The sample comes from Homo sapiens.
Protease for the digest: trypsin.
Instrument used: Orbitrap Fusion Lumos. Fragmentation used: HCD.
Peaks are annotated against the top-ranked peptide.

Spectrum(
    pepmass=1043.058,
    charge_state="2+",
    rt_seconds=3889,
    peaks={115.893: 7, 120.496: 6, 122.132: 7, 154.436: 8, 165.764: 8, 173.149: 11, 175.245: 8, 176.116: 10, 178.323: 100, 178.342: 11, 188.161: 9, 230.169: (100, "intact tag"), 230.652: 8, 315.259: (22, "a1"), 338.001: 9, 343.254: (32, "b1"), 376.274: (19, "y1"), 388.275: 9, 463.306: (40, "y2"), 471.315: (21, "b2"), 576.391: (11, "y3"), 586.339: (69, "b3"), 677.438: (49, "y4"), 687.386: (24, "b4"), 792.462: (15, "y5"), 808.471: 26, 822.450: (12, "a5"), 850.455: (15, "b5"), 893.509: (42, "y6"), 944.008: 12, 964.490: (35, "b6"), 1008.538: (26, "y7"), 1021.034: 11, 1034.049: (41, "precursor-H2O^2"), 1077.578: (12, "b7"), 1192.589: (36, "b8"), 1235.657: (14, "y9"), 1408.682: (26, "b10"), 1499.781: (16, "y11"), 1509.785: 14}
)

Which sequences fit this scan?
[+229.1629]-LQDTYNLDTDTISK[+229.1629] (confidence 99%)

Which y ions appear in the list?
y1, y2, y3, y4, y5, y6, y7, y9 and y11.

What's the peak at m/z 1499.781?
Peak m/z 1499.781 -> y11: the last 11 residues (TYNLDTDTISK), charge 1+.

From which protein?
Prolyl 4-hydroxylase subunit alpha-1 (P4HA1, P13674), residues 137 to 150.

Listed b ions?
b1, b2, b3, b4, b5, b6, b7, b8 and b10.